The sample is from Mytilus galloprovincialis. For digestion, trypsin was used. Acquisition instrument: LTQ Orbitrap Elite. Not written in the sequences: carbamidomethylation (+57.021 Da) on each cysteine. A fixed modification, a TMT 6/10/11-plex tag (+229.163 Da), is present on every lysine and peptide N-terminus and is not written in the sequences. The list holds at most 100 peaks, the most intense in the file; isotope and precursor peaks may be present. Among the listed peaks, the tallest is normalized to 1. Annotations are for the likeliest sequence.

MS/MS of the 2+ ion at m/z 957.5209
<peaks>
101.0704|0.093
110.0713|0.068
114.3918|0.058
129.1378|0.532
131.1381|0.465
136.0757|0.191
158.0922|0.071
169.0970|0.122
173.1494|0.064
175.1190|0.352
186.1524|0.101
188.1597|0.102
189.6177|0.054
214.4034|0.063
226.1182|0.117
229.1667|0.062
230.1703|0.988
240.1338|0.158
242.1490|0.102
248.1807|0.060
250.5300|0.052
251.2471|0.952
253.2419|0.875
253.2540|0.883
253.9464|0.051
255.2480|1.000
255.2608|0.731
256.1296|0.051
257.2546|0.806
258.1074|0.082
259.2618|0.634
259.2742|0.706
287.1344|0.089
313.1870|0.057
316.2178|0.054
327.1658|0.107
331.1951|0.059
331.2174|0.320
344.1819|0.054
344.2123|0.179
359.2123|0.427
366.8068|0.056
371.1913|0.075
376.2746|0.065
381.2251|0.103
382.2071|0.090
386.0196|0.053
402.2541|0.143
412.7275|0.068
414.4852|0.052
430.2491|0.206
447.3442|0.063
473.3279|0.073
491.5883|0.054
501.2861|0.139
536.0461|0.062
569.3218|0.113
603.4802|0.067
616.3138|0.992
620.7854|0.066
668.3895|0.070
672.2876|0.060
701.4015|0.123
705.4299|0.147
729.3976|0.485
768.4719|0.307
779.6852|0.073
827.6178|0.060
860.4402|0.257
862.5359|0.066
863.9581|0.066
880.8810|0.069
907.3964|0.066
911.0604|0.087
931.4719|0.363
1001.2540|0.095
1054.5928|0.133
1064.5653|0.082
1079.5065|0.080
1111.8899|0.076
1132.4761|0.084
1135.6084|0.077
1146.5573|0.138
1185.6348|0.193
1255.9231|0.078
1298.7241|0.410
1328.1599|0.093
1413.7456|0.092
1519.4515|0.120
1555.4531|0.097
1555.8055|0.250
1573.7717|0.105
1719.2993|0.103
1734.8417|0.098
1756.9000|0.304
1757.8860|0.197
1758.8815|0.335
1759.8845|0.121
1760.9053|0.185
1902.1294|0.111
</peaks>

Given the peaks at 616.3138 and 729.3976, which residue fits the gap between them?
The match is leucine or isoleucine (L/I): gap 113.0838, residue mass 113.0841.

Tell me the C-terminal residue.
R, that is, arginine.

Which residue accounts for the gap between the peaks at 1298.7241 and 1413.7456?
The peaks are 115.0215 apart, matching aspartate (D) with residue mass 115.0269.

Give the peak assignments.
175.12 [y1 +R], 768.47 [y7], 1054.59 [y10 +AQS], 1185.63 [y11 +M], 1298.72 [y12 +I], 1413.75 [y13 +D], 1555.81 [y15 +AA], 359.21 [b1 +E], 430.25 [b2 +A], 501.29 [b3 +A], 616.31 [b4 +D], 729.40 [b5 +I], 860.44 [b6 +M], 931.47 [b7 +A], 1146.56 [b9 +QS], 158.09 [y1-NH3], 331.22 [a1], 402.25 [a2], 701.40 [a5], 240.13 [PAA internal], 256.13 [SPA internal], 258.11 [AAD internal], 287.13 [AQS internal], 313.19 [AIQ internal], 327.17 [SPAA internal], 371.19 [AADI internal], 101.07 [Imm-Q], 230.17 [intact tag], 129.14 [reporter ion], 131.14 [reporter ion]

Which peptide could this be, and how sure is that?
EAADIMAQSPAAIQLR (prob. 99%)

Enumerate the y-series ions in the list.
y1, y7, y10, y11, y12, y13 and y15.

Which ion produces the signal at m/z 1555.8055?
That peak, m/z 1555.8055, is y15: the last 15 residues (AADIMAQSPAAIQLR), charge 1+.